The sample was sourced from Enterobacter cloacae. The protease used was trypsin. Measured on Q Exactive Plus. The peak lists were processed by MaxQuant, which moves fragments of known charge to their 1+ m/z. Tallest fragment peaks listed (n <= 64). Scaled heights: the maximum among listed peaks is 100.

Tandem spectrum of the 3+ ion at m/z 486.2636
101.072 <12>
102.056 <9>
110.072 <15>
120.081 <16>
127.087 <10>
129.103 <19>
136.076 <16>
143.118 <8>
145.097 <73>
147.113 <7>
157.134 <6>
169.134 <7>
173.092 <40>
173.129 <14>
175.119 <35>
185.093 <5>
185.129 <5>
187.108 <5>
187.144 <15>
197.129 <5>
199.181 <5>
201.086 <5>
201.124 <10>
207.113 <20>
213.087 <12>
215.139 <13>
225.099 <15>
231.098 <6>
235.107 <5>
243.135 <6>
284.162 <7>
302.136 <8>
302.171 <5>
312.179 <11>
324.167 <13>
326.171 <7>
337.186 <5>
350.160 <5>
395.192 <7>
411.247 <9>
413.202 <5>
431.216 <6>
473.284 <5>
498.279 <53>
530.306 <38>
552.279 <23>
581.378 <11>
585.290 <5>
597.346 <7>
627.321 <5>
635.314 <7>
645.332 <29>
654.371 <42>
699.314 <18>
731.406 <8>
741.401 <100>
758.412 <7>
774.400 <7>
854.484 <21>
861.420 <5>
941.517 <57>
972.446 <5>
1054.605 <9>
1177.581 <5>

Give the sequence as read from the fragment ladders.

Precursor: m/z 486.2636; charge: 3+; neutral mass: 1455.769 Da.

y series, reading in from the C-terminus, initial value water plus a proton (19.018):
y1 175.119: +156.101 = R
y2 312.179: +137.060 = H
y3 411.247: +99.068 = V
y4 498.279: +87.032 = S
y5 597.346: +99.067 = V
y6 654.371: +57.025 = G
y7 741.401: +87.030 = S
y8 854.484: +113.083 = L/I
y9 941.517: +87.033 = S
y10 1054.605: +113.088 = L/I
From the final y ion to the whole peptide (MH+): 402.17 = a gap, not read here

Series: b; read from: N-terminus; start: a proton (1.007):
b2 173.092: +172.085 = a gap that could be A + T
b3 302.136: +129.044 = E

The complement of y 1054.605 lies 101.04 from b 302.136: T

Reading, N- to C-terminus: <172.085>ETLSLSGVSVHR (unresolved stretches are given as masses). Each L may be isoleucine.

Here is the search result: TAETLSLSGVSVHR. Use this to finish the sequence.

172.085: TA, 172.085 by calculation
Whole peptide: calculated 1455.768 Da, measured 1455.769.

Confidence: 99%
Peaks accounted for:
ion	m/z
E immonium	102.06
H immonium	110.07
a2	145.10
b2	173.09
int LS-CO	173.13
y1	175.12
int VS	187.11
int TL-CO	187.14
int TL-H2O	197.13
int AE	201.09
int LS	201.12
int ET-H2O	213.09
int TL	215.14
int ET	231.10
int TLS-H2O	284.16
b3	302.14
int TLS	302.17
y2	312.18
int SVH	324.17
y3	411.25
int ETLS	431.22
y4	498.28
b6-H2O	585.29
y5	597.35
y6	654.37
y7	741.40
y8	854.48
y9	941.52
y10	1054.61